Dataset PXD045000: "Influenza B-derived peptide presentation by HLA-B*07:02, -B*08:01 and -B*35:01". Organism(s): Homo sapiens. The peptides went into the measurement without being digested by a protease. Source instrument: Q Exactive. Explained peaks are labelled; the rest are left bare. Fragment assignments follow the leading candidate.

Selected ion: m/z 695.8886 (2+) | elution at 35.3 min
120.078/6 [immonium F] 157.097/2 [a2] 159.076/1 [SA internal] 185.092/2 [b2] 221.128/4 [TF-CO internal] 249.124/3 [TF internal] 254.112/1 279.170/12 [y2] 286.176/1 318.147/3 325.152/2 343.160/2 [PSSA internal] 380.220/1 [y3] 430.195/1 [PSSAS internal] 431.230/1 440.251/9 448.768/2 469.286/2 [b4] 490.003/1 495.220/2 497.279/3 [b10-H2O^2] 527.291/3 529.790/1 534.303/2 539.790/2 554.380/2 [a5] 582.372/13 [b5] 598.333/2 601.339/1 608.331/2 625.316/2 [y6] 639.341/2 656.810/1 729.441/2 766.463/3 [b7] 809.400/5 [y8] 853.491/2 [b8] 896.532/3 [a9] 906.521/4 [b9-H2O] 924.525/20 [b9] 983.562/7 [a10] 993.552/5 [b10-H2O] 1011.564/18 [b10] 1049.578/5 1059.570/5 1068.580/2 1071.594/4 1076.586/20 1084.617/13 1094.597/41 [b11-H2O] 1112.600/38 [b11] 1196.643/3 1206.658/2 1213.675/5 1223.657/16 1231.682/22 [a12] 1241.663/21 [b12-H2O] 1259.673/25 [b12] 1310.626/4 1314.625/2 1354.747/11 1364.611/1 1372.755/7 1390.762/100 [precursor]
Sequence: SPRKLPSSASTFL
Confidence: 0.99
Modifications: none
Elemental formula: C62H103N17O19
Calculated mass: 1389.7616 Da
Share of listed intensity explained: 72%
Neutral mass: 1389.763 Da
Order taken from the database: S1-P2, R3-K4, P6-S7